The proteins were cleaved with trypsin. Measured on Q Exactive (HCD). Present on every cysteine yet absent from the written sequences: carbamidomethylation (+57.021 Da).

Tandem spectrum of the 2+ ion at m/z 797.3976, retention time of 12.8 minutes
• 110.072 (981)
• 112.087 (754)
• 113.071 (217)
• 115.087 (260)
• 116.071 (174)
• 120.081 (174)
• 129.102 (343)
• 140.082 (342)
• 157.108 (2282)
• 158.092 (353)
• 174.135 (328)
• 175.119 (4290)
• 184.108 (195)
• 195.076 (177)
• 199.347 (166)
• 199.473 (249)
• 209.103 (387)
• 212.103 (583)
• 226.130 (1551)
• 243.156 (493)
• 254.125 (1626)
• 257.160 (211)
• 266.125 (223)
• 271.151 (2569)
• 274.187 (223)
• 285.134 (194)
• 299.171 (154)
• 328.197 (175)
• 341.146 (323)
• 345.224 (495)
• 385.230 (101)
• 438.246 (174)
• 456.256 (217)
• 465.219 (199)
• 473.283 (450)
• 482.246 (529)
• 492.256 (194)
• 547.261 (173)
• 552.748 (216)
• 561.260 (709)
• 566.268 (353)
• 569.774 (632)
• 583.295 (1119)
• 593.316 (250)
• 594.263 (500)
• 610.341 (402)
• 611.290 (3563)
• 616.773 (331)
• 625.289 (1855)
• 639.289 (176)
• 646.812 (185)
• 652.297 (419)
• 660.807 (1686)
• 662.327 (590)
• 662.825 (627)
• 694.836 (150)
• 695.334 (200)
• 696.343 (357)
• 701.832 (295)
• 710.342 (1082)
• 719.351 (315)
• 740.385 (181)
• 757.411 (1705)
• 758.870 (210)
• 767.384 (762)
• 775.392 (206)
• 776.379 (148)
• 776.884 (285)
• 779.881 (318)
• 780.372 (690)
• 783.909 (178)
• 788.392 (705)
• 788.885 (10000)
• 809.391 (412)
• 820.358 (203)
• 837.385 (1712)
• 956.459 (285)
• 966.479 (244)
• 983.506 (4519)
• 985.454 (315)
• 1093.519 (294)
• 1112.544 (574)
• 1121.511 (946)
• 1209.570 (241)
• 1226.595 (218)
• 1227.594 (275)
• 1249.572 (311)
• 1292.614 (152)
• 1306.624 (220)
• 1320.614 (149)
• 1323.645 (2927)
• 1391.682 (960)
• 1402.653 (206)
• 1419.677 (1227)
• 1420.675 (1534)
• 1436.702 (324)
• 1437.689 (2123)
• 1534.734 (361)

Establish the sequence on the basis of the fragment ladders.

Precursor m/z 797.3976, charge 2+, neutral mass 1592.781 Da.

y series, C-terminal residue first, counted from water plus a proton (19.018):
y1 175.119: +156.101 = R
y2 274.187: +99.068 = V
y3 345.224: +71.037 = A
y4 473.283: +128.059 = Q
y5 610.341: +137.058 = H
y6 757.411: +147.070 = F
y8 983.506: +226.095 = a gap that fits E + P (order open)
y9 1112.544: +129.038 = E
y10 1226.595: +114.051 = N
y11 1323.645: +97.050 = P
y12 1437.689: +114.044 = N
Remaining mass between the last y ion and MH+: 156.10 = R

b fragments, read from the N-terminus, starting with one proton (1.007):
b2 271.151: +270.144 = a gap that fits N + R (order open)
b4 482.246: +211.095 = a gap that fits N + P (order open)
b5 611.290: +129.044 = E
b7 837.385: +226.095 = a gap that fits E + P (order open)
b9 1121.511: +284.126 = a gap that fits F + H (order open)
b10 1249.572: +128.061 = Q
b11 1320.614: +71.042 = A
b12 1419.677: +99.063 = V
MH+ minus water minus the last b ion: 156.10 = R

Partial sequence: RNPNE{226.095}FHQAVR.

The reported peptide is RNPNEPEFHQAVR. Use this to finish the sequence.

PE weighs 226.095, for the gap of 226.095.
Total: 1592.781 Da calculated, 1592.781 Da from the precursor.

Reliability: firm
Ion assignments:
mz,ion
175.119,y1
274.187,y2
345.224,y3
473.283,y4
610.341,y5
757.411,y6
983.506,y8
492.256,y8^2
1112.544,y9
1226.595,y10
1323.645,y11
662.327,y11^2
1437.689,y12
719.351,y12^2
271.151,b2
482.246,b4
611.290,b5
837.385,b7
1121.511,b9
561.260,b9^2
1249.572,b10
625.289,b10^2
1320.614,b11
660.807,b11^2
1419.677,b12
710.342,b12^2
157.108,y1-H2O
158.092,y1-NH3
257.160,y2-NH3
328.197,y3-NH3
456.256,y4-NH3
593.316,y5-NH3
740.385,y6-NH3
966.479,y8-NH3
1209.570,y10-NH3
1306.624,y11-NH3
254.125,b2-NH3
465.219,b4-NH3
594.263,b5-NH3
820.358,b7-NH3
552.748,b9-NH3^2
616.773,b10-NH3^2
652.297,b11-NH3^2
1402.653,b12-NH3
701.832,b12-NH3^2
243.156,a2
583.295,a5
809.391,a7
1093.519,a9
1292.614,a11
1391.682,a12
788.392,p-H2O^2
788.885,p-NH3^2
184.108,internal NP-CO
212.103,internal NP
266.125,internal HQ
285.134,internal FH
299.171,internal QAV
341.146,internal PNE
639.289,internal PEFHQ
110.072,imm H
112.087,imm R-NH3
120.081,imm F
662.825,y11^2 13C
1227.594,y10 13C
1420.675,b12 13C